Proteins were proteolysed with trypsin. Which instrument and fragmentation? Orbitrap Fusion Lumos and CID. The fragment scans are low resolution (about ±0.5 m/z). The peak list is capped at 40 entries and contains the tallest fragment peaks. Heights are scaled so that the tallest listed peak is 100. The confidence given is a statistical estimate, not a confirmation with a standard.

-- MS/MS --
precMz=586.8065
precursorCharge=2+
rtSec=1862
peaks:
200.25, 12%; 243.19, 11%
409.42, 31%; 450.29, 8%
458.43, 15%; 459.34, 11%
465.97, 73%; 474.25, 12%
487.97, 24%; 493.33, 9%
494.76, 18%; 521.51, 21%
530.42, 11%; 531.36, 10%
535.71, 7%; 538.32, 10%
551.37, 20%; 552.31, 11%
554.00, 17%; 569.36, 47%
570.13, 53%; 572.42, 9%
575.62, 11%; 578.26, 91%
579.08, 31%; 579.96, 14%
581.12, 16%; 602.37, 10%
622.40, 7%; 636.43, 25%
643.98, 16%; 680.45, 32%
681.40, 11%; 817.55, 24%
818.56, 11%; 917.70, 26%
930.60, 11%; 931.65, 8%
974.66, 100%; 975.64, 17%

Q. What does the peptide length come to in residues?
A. 9 residues long.

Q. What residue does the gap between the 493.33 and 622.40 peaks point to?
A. The gap equals 129.07 and corresponds to glutamate (E), which has a residue mass of 129.04.

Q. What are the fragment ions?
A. y3 450.29 | y4 551.37 | y5 680.45 | y6 817.55 | y6++ 409.42 | y7 930.60 | y7++ 465.97 | y8++ 530.42 | b2 243.19 | b4 493.33 | b5 622.40 | p-H2O++ 578.26 | y5 isotope 681.40 | y6 isotope 818.56 | y7 isotope 931.65

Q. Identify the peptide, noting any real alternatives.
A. IELHETQFR - 0.99

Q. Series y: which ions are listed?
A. y3, y4, y5, y6, y7 and y8.

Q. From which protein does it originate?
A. Calcipressin-2 (Rcan2, Q9JHG2), residues 69 to 77.

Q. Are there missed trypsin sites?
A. No missed cleavages.